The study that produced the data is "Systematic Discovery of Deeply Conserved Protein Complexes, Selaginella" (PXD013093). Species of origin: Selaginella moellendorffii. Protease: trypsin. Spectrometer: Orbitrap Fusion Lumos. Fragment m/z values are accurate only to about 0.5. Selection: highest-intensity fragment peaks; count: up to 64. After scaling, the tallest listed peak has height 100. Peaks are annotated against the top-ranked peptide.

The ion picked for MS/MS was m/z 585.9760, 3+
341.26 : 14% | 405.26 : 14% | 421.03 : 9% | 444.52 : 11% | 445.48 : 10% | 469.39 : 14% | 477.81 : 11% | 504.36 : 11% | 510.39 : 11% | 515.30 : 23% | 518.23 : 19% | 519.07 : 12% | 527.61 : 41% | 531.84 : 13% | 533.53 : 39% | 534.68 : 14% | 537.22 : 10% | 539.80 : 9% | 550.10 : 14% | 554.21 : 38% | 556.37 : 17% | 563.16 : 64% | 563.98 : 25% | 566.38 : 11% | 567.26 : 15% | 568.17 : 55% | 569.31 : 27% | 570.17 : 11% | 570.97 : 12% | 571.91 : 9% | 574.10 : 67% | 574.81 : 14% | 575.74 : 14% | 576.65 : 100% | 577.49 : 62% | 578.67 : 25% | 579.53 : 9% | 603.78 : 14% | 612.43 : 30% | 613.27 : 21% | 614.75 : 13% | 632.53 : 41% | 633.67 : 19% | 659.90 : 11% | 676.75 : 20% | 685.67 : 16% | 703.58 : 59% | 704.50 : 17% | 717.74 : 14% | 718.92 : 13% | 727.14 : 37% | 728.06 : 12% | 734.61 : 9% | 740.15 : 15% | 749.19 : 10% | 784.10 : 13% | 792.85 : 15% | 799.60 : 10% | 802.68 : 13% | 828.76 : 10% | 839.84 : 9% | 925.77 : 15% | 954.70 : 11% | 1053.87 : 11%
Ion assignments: 563.16: b(10)++ | 703.58: y(6) | 527.61: b(9)++ or b(4) | 632.53: y(5) | 533.53: y(4) | 554.21: b(10)-H2O++ | 727.14: b(13)++ | 612.43: b(11)++ or a(5) | 676.75: b(12)++ | 633.67: y(5) M+1 | 704.50: y(6) M+1 | 534.68: y(4) M+1 | 405.26: y(3) | 802.68: y(7) | 954.70: b(8) | 510.39: b(4)-NH3 | 1053.87: b(9)
Likeliest peptide: QFHNINISVAVQTER, 99%
Mods: none
Chemical formula: C76H122N24O24
Theoretical neutral mass: 1754.9064 Da
Error: -0.1 ppm
Intensity explained: 35%
Bond coverage: 6 of 14
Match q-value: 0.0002
Protein match: Acetyltransferase component of pyruvate dehydrogenase complex (SELMODRAFT_121442, D8RIN1)
Residues: 303-317
Species: Selaginella moellendorffii
Precursor neutral mass: 1754.906 Da
Stretches of unproven order: Q1-S8, E14-R15